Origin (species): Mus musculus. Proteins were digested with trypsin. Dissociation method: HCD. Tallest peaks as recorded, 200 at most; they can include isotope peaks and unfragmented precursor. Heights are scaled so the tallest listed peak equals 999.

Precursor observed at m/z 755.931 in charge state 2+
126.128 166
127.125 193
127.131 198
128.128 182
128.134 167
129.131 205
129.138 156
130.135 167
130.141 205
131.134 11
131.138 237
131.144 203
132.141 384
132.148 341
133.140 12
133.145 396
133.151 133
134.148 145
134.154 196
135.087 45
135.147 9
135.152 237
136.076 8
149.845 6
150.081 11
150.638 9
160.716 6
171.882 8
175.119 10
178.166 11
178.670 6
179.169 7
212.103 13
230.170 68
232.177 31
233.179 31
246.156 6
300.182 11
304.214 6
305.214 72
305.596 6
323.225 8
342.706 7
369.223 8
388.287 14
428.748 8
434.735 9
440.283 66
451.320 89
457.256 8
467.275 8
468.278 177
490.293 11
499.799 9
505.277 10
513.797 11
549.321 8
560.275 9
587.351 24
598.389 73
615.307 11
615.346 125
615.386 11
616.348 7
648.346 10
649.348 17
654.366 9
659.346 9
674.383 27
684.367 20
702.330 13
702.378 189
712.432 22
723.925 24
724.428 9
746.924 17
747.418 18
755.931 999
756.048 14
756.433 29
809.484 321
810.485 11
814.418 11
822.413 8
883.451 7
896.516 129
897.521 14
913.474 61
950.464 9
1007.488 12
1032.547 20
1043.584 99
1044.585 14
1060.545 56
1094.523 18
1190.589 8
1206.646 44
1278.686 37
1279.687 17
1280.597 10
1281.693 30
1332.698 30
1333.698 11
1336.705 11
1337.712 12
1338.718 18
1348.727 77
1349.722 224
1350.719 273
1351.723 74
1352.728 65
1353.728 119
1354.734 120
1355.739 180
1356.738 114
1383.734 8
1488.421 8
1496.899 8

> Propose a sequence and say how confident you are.
(tmtpro)-YFSPNFK(tmtpro)
Estimated confidence: firm

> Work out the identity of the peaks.
451.32 is y1 +K(tmtpro); 598.39 is y2 +F; 712.43 is y3 +N; 809.48 is y4 +P; 896.52 is y5 +S; 1043.58 is y6 +F; 468.28 is b1 +(tmtpro)-Y; 615.35 is b2 +F; 702.38 is b3 +S; 913.47 is b5 +PN; 1060.55 is b6 +F; 684.37 is b3-H2O; 440.28 is a1; 587.35 is a2; 674.38 is a3; 1032.55 is a6; 746.92 is parent-H2O++; 747.42 is parent-NH3++; 755.93 is parent++; 212.10 is internal-PN; 136.08 is immonium Y; 305.21 is whole tag; 126.13 is tag reporter; 127.13 is tag reporter; 127.13 is tag reporter; 128.13 is tag reporter; 128.13 is tag reporter; 129.13 is tag reporter; 129.14 is tag reporter; 130.14 is tag reporter; 130.14 is tag reporter; 131.13 is tag reporter; 131.14 is tag reporter; 131.14 is tag reporter; 132.14 is tag reporter; 132.15 is tag reporter; 133.14 is tag reporter; 133.15 is tag reporter; 133.15 is tag reporter; 134.15 is tag reporter; 134.15 is tag reporter; 135.15 is tag reporter; 135.15 is tag reporter; 616.35 is b2 M+1; 756.43 is parent++ M+1; 810.49 is y4 M+1; 897.52 is y5 M+1; 1044.59 is y6 M+1

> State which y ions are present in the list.
y1, y2, y3, y4, y5 and y6.

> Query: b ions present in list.
b1, b2, b3, b5 and b6.